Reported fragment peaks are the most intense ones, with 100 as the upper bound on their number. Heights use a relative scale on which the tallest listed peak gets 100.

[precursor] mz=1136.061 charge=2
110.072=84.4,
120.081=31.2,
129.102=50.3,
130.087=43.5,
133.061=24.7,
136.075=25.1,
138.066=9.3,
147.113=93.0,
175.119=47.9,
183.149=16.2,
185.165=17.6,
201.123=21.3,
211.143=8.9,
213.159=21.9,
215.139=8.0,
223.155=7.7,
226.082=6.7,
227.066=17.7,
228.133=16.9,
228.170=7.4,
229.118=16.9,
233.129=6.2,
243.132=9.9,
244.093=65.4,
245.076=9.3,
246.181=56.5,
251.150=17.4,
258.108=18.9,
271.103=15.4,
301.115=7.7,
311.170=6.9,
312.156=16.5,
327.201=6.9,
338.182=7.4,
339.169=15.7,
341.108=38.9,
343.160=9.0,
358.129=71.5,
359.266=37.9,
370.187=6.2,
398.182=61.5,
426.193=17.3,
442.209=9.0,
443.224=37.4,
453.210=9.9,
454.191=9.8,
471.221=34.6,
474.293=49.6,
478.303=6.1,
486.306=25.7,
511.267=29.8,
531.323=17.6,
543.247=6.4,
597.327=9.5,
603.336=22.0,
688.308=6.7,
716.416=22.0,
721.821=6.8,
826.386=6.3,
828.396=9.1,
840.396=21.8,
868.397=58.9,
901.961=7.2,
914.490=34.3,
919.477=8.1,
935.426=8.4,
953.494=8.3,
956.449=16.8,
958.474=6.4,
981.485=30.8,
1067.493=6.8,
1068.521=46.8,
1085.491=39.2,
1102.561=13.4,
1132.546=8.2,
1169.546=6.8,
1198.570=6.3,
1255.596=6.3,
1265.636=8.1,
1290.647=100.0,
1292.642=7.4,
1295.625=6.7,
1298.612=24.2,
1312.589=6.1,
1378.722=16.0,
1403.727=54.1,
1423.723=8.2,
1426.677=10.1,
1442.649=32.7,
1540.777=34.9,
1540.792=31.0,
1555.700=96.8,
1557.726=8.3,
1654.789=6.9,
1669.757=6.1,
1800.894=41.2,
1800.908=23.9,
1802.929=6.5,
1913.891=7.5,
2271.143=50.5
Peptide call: DQGGLPYHISTEQEIEDLVK
Confidence: confident
PTMs: none
Formula: C99H155N25O36
Share of listed intensity explained: 66%
Cleavages seen: 16 of 19
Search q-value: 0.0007
Observed mass: 2270.107 Da
Order not shown by the fragments: D1-Q2, G4-L5, P6-Y7
Fragment annotation:
mz,ion
147.113,y1
246.181,y2
359.266,y3
474.293,y4
603.336,y5
716.416,y6
1102.561,y9
1290.647,y11
1403.727,y12
1540.792,y13
1800.908,y15
244.093,b2
301.115,b3
471.221,b5
868.397,b8
981.485,b9
1068.521,b10
1169.546,b11
1298.612,b12
1426.677,b13
1555.700,b14
129.102,y1-18
130.087,y1-17
228.170,y2-18
226.082,b2-18
227.066,b2-17
341.108,b4-17
453.210,b5-18
454.191,b5-17
826.386,b15-17^2
443.224,a5
840.396,a8
183.149,LP-28 internal
185.165,LV-28 internal
201.123,IS internal
211.143,LP internal
213.159,LV internal
215.139,EI-28 internal
223.155,HI-28 internal
228.133,GGL internal
229.118,DL internal
243.132,EI internal
245.076,ED internal
251.150,HI internal
258.108,EQ internal
338.182,HIS internal
398.182,PYH internal
511.267,LPYH internal
110.072,Imm-H
136.075,Imm-Y

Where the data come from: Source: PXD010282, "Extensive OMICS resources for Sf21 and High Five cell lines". The study's record names Spodoptera frugiperda and Trichoplusia ni. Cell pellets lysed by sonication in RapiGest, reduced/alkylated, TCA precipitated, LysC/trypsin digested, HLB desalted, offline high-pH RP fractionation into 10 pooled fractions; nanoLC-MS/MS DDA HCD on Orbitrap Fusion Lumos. Experimental condition: strain: Sf21; material: cells; extract: tryptic peptides, high pH reversed-phase prefractionated; method: MaxQuant Andromeda peak list, HCD FTMS. The protease here was trypsin. Where isotope peaks gave a fragment's charge, it was converted to its singly charged m/z.